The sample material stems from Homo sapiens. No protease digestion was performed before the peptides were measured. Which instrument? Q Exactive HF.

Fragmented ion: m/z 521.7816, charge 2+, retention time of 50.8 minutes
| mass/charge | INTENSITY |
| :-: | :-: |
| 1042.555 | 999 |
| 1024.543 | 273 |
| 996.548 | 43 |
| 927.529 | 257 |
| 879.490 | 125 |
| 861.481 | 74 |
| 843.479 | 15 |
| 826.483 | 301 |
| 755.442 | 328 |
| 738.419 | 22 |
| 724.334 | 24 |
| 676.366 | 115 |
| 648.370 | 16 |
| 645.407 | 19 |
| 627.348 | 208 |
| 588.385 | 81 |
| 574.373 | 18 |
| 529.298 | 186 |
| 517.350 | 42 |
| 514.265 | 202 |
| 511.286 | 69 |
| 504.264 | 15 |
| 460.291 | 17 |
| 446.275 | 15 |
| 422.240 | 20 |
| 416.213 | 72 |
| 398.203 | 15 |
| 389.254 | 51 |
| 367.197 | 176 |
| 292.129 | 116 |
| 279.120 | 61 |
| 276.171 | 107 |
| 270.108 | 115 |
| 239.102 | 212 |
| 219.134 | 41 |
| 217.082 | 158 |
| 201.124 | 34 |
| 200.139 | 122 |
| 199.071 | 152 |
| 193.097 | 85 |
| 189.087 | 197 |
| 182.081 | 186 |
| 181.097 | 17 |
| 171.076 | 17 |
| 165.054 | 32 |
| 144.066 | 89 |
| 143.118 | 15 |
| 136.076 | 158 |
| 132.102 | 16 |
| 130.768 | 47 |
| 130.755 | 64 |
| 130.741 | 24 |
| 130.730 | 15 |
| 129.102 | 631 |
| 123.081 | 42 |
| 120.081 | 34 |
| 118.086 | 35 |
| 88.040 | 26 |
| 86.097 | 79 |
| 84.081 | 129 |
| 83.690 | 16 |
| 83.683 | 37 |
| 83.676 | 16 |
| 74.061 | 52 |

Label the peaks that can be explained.
74.061 -> immonium T | 84.081 -> immonium K-NH3 | 86.097 -> immonium L/I | 88.040 -> a1 | 120.081 -> immonium F | 136.076 -> immonium Y | 182.081 -> y1 | 189.087 -> a2 | 199.071 -> b2-H2O | 200.139 -> int(AK) | 217.082 -> b2 | 239.102 -> y2 | 270.108 -> b3-H2O | 276.171 -> int(FK) | 367.197 -> y3 | 389.254 -> int(KIF) | 398.203 -> b4-H2O | 416.213 -> b4 | 422.240 -> b8-H2O++ | 446.275 -> int(IFKG) | 460.291 -> int(AKIF) | 511.286 -> b5-H2O | 514.265 -> y4 | 517.350 -> int(KIFK) | 529.298 -> b5 | 627.348 -> y5 | 648.370 -> a6 | 676.366 -> b6 | 738.419 -> y6-NH3 | 755.442 -> y6 | 826.483 -> y7 | 843.479 -> b8-H2O | 861.481 -> b8 | 927.529 -> y8 | 1042.555 -> precursor

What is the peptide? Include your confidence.
DTAKIFKGY 0.99

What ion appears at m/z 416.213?
m/z 416.213, ion b4, the first 4 residues (DTAK), charge 1+.